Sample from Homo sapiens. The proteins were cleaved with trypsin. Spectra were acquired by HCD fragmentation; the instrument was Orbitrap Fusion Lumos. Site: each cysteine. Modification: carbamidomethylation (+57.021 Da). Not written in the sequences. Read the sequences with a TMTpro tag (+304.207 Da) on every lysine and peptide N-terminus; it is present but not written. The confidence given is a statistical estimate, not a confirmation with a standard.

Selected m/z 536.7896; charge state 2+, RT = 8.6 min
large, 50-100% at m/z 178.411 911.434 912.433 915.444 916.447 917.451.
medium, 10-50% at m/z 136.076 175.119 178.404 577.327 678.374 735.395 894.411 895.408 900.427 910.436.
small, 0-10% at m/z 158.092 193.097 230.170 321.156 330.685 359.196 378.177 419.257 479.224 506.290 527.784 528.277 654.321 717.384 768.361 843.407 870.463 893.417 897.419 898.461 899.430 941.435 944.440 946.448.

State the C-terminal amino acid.
Arginine, i.e. R.

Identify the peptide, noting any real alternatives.
#1 NSATGYR | 0.99

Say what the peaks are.
136.076 [immonium Y], 158.092 [y1-NH3+], 175.119 [y1+], 321.156 [y2-NH3+], 378.177 [y3-NH3+], 419.257 [b1+], 479.224 [y4-NH3+], 506.290 [b2+], 527.784 [precursor-H2O++], 528.277 [precursor-NH3++], 577.327 [b3+], 654.321 [y6+], 678.374 [b4+], 717.384 [b5-H2O+], 735.395 [b5+], 870.463 [a6+], 898.461 [b6+]

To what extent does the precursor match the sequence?
Taking 536.7890 as the calculated m/z, the error equals +1.2 ppm.

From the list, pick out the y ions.
y1 and y6.

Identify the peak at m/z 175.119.
For m/z 175.119, the assignment is y1+: the last residue (R), charge 1+.

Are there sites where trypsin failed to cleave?
No missed cleavages.